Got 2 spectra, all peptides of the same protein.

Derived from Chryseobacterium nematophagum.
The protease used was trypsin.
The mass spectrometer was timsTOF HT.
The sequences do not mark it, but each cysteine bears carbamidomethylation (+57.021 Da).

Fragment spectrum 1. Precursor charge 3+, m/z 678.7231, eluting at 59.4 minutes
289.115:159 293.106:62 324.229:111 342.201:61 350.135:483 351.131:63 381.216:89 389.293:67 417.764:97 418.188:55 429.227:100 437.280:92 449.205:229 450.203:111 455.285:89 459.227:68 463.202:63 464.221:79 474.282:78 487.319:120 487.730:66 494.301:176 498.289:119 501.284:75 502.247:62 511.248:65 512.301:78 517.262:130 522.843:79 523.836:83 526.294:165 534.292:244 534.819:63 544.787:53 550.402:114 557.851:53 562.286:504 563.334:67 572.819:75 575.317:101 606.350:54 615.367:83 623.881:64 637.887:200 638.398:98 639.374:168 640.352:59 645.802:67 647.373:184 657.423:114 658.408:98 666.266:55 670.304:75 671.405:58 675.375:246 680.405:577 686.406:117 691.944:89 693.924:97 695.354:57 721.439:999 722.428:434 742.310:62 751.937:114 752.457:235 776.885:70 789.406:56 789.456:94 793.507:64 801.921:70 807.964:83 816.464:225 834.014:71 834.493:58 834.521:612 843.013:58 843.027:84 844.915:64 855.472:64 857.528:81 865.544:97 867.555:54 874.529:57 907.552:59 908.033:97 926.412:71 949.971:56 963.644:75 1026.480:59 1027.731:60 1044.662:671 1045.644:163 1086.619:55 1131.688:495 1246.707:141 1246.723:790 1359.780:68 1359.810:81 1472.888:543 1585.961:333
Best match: GYEVLLLDSPIIPHVIQK
Conf.: 0.99
Alternatives: nothing close
Assignments: 487.319 is y4, 721.439 is y6, 834.521 is y7, 417.764 is y7^2, 1044.662 is y9, 1131.688 is y10, 1246.723 is y11, 1359.810 is y12, 680.405 is y12^2, 1472.888 is y13, 1585.961 is y14, 843.027 is y15^2, 907.552 is y16^2, 350.135 is b3, 449.205 is b4, 562.286 is b5, 675.375 is b6, 671.405 is y12-H2O^2, 834.014 is y15-H2O^2, 534.292 is a5, 324.229 is int(PII), 342.201 is int(EVL), 455.285 is int(EVLL)

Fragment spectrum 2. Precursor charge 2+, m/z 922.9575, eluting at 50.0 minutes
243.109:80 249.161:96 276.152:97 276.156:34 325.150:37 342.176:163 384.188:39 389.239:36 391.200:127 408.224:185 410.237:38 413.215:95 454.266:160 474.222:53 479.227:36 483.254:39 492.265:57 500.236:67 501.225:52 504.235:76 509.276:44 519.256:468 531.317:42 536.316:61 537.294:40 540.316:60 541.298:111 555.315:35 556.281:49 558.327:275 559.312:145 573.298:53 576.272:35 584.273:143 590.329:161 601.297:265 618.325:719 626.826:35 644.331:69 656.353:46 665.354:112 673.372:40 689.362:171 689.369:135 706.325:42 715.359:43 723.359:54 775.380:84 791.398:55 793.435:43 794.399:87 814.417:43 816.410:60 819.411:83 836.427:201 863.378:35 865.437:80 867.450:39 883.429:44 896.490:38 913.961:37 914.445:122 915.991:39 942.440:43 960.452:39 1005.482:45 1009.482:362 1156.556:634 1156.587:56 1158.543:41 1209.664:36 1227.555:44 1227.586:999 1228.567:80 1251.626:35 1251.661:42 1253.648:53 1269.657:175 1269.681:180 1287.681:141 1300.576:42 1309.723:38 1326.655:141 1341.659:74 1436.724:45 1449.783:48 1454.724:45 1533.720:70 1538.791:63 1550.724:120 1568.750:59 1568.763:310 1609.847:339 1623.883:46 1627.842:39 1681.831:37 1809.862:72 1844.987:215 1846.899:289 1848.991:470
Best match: YINQVAFSGAEEFLEK
Conf.: 0.99
Alternatives: nothing close
Assignments: 276.156 is y2, 389.239 is y3, 536.316 is y4, 665.354 is y5, 794.399 is y6, 865.437 is y7, 1009.482 is y9, 1156.556 is y10, 1227.586 is y11, 1326.655 is y12, 1454.724 is y13, 1568.763 is y14, 1681.831 is y15, 391.200 is b3, 519.256 is b4, 618.325 is b5, 689.362 is b6, 836.427 is b7, 1436.724 is y13-H2O, 1550.724 is y14-H2O, 601.297 is b5-NH3, 819.411 is b7-NH3, 249.161 is a2, 590.329 is a5, 913.961 is parent-H2O^2, 914.445 is parent-NH3^2, 243.109 is int(NQ), 342.176 is int(NQV), 413.215 is int(NQVA)

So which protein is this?
Chaperone protein HtpG (htpG, A0A3M7TIL3).

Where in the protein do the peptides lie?
YINQVAFSGAEEFLEK (89-104), GYEVLLLDSPIIPHVIQK (455-472).

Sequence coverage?
34 of 630 residues (5%).